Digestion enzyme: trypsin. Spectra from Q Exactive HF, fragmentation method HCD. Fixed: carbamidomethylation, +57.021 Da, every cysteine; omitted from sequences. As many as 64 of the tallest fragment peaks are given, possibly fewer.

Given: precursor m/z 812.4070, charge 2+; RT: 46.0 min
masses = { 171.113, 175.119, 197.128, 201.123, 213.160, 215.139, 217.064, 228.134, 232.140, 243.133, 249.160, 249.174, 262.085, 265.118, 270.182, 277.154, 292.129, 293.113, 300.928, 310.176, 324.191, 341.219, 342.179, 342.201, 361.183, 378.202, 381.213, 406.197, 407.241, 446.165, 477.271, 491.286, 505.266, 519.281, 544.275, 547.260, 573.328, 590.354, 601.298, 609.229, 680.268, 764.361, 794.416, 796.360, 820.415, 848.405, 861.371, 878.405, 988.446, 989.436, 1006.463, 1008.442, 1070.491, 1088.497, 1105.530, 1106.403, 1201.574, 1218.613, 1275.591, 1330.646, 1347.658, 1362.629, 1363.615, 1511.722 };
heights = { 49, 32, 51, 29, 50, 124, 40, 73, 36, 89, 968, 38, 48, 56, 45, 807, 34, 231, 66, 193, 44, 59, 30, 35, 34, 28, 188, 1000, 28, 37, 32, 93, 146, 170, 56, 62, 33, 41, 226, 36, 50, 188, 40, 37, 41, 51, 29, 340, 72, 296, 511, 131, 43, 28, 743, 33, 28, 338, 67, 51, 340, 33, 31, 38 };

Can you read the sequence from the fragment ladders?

The neutral mass is 1622.799 Da for the 2+ precursor at m/z 812.4070.

y series, C-terminal residue first, counted from water plus a proton (19.018):
y2 310.176: +291.158 = a gap (could be K + Y, in either order)
y3 381.213: +71.037 = A
y4 544.275: +163.062 = Y
y5 601.298: +57.023 = G
y6 764.361: +163.063 = Y
y7 878.405: +114.044 = N
y8 1006.463: +128.058 = Q
y9 1105.530: +99.067 = V
y10 1218.613: +113.083 = L/I
y11 1347.658: +129.045 = E
MH+ - last y ion: 276.15 = a gap (could be L/I + Y, in either order)

b ladder, starting at 1.007 for a proton, read from the N-terminus:
b2 277.154: +276.147 = a gap (could be L/I + Y, in either order)
b3 406.197: +129.043 = E
b4 519.281: +113.084 = L/I

Reading, N- to C-terminus: <gap 276.147>ELVQNYGYA<gap 291.158> (unresolved stretches are given as masses). Mass does not tell L from I, so L stands for either.

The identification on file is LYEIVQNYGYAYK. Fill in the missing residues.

LY weighs 276.147, for the gap of 276.147.
YK weighs 291.158, for the gap of 291.158.
Total: 1622.798 Da calculated, 1622.799 Da from the precursor.

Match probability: 99%
Peaks accounted for: 310.18 = y2+, 381.21 = y3+, 544.28 = y4+, 601.30 = y5+, 764.36 = y6+, 878.41 = y7+, 1006.46 = y8+, 1105.53 = y9+, 1218.61 = y10+, 1347.66 = y11+, 277.15 = b2+, 406.20 = b3+, 519.28 = b4+, 861.37 = y7-NH3+, 989.44 = y8-NH3+, 1088.50 = y9-NH3+, 249.16 = a2+, 378.20 = a3+, 491.29 = a4+, 213.16 = int(IV), 215.14 = int(EI-CO), 228.13 = int(VQ), 243.13 = int(EI), 265.12 = int(YE-CO), 292.13 = int(GYA), 293.11 = int(YE), 324.19 = int(EIV-H2O), 341.22 = int(IVQ), 342.18 = int(VQN), 342.20 = int(EIV), 505.27 = int(YEIV)